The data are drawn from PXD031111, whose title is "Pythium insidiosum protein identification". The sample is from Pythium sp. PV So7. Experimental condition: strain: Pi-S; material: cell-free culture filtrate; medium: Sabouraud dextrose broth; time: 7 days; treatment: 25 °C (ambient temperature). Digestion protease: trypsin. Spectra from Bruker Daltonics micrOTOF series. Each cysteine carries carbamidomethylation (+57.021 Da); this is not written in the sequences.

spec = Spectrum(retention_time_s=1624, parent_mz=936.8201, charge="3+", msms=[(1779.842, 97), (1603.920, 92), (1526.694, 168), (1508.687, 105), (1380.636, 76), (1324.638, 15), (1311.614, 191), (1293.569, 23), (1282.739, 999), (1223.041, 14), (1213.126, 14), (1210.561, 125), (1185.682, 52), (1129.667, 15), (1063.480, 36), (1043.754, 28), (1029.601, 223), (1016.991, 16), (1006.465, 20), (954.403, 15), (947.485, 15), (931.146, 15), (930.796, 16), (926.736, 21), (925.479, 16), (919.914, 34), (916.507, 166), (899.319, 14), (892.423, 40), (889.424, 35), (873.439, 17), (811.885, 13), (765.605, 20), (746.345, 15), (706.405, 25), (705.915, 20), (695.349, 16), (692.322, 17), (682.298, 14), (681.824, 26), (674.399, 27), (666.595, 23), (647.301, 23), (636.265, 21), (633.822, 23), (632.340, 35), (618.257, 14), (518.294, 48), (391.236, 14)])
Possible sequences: no reliable match